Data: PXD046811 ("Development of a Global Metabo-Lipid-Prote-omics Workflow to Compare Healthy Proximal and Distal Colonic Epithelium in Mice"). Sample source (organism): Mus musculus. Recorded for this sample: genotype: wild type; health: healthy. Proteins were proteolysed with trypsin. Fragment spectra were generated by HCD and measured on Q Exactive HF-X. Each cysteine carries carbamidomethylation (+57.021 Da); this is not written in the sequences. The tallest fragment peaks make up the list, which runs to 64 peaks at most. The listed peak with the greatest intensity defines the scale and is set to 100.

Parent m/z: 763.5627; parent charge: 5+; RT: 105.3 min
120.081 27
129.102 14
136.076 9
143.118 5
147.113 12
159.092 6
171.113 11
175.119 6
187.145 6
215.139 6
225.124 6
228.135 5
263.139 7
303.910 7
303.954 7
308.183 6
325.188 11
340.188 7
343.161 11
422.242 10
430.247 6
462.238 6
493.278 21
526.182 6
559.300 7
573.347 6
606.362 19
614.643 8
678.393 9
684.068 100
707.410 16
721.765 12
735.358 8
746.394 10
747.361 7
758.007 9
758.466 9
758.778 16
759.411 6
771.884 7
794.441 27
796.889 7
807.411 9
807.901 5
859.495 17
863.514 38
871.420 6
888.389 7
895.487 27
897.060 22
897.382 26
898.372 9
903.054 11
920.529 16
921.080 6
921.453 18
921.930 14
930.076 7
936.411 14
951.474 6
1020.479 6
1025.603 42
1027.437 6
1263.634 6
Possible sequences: {"LGGDFFTDEDEHVIQHCFHYTGTVLTSTLAFQK": "highly likely, 90%"}
Mods: only the fixed ones
Molecular formula: C172H249N43O54S
Calculated mass: 3812.7781 Da
Error: -0.3 ppm
Cleavages seen: 11 of 32
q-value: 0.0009
Neutral mass: 3812.777 Da
Order taken from the database: L1-G2, F5-T23, V24-L25, F31-Q32
Labelled peaks:
imm. F	120.08
y1-H2O+	129.10
imm. Y	136.08
a2+	143.12
y1+	147.11
b2+	171.11
b3+	228.14
b4+	343.16
y3+	422.24
y4+	493.28
y5+	606.36
y6+	707.41
y7+	794.44
y8+	895.49
b23+++	903.05